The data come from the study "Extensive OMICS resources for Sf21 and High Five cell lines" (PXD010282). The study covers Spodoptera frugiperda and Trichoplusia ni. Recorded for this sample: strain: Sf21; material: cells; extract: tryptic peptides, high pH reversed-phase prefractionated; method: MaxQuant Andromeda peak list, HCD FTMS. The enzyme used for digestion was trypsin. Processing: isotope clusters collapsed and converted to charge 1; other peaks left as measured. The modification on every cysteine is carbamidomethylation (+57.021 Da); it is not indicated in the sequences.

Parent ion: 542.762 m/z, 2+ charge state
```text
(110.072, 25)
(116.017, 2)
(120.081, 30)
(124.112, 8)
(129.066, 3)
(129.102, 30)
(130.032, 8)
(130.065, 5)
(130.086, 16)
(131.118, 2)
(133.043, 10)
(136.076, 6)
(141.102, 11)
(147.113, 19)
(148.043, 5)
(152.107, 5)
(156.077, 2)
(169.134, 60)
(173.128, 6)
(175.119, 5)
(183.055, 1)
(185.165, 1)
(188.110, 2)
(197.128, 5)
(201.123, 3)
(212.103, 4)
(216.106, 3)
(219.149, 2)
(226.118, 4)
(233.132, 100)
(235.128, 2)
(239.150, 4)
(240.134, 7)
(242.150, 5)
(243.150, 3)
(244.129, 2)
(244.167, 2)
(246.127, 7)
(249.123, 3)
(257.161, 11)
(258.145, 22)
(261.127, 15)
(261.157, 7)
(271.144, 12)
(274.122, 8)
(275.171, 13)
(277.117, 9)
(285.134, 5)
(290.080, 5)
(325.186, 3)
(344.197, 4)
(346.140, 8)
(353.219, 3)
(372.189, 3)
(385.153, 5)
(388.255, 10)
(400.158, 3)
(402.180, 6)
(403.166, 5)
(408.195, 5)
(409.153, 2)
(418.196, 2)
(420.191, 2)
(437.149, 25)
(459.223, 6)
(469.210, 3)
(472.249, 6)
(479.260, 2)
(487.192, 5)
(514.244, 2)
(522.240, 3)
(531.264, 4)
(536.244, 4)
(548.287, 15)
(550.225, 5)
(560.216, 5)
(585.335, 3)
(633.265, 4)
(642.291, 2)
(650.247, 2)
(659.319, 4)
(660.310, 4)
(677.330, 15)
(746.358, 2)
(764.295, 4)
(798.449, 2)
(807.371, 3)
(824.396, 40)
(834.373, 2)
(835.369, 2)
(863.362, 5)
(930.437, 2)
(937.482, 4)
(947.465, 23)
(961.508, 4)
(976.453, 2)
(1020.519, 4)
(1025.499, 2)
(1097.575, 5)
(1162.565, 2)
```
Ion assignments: 120.081 (Imm-F); 129.102 (y_1-18); 130.086 (y_1-17); 133.043 (Imm-C(cam)); 147.113 (y_1); 197.128 (b_2-64); 233.132 (a_2); 257.161 (y_2-18); 258.145 (y_2-17); 261.127 (b_2); 275.171 (y_2); 344.197 (b_3-64); 385.153 (int ECL-18); 388.255 (y_3); 402.180 (int CLQ); 403.166 (int ECL); 408.195 (b_3); 437.149 (int FEC); 531.264 (y_4-17); 548.287 (y_4); 659.319 (y_5-18); 677.330 (y_5); 746.358 (b_6-64); 807.371 (y_6-17); 824.396 (y_6); 937.482 (y_7)
Call: M[Oxidation]IFECLQK - 99%
Elemental formula: C47H77N11O14S2
Calculated mass: 1083.5093 Da
Matched intensity: 52%
Bond coverage: 7 of 7
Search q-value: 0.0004
Measured neutral mass: 1083.509 Da
Residues whose order the peaks leave open: none